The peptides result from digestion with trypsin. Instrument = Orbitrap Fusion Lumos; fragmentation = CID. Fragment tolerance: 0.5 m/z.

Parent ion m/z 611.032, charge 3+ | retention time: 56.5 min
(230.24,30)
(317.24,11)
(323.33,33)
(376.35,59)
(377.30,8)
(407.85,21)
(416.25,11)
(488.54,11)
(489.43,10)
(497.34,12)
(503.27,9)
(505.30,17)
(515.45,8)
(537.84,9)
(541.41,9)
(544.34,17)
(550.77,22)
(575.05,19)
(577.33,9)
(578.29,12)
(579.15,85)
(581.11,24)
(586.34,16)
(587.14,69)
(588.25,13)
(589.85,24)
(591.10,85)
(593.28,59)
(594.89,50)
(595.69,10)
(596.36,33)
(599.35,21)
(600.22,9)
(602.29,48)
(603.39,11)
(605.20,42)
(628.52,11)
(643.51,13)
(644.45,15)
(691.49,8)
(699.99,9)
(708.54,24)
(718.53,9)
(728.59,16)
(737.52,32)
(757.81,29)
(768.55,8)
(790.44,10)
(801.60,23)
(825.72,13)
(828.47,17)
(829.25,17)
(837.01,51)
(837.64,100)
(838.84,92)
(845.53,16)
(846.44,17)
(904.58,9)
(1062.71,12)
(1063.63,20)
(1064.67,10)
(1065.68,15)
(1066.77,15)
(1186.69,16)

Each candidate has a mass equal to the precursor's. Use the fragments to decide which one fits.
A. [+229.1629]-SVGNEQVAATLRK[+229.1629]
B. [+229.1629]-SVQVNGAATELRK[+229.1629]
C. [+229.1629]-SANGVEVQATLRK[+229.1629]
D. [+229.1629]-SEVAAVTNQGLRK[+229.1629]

Candidate B, [+229.1629]-SVQVNGAATELRK[+229.1629]. Matching the b and y ions to the spectrum gives 9 for A, 13 for B, 7 for C and 8 for D.

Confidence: 0.98
Peak labels:
376.35	y1
594.89	y9(2+)
605.20	p-H2O(3+)
323.33	y3(2+)
708.54	y11(2+)
407.85	b6(2+)
544.34	b3
1186.69	b10
728.59	b12(2+)
644.45	y10(2+)
643.51	b4
628.52	y3-NH3
317.24	b1
416.25	b2
537.84	y8(2+)
515.45	y2-NH3
377.30	y1 13C